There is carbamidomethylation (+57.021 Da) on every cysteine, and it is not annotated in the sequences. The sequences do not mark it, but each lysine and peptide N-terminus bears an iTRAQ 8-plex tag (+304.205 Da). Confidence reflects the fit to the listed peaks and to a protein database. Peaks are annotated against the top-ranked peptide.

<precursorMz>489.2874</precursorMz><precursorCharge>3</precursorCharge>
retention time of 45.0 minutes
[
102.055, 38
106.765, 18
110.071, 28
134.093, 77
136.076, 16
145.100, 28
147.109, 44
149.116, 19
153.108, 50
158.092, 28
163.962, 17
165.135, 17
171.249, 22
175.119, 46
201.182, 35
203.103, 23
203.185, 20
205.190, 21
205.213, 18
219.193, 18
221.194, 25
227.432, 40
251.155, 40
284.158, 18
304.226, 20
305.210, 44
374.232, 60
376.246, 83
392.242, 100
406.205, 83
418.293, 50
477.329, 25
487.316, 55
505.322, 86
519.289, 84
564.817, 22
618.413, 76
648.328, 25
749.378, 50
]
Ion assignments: immonium E 102.055 | y1-NH3+ 158.092 | y1+ 175.119 | tag ion 305.210 | b1+ 392.242 | y4+ 406.205 | a2+ 477.329 | b2-H2O+ 487.316 | b2+ 505.322 | y5+ 519.289 | b3+ 618.413 | y6+ 648.328 | y7+ 749.378
First choice: SLLVTELGSSR, very strong
Modifications: only the fixed ones | Formula: C56[13C]7H112N17[15N]O21 | Error: -3.5 ppm | Intensity explained: 47% | Cleavages seen: 8 of 10 | Neutral mass: 1464.840 Da

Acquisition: The sample derives from Capra hircus. Digested with trypsin. Instrument for these spectra: Q Exactive HF.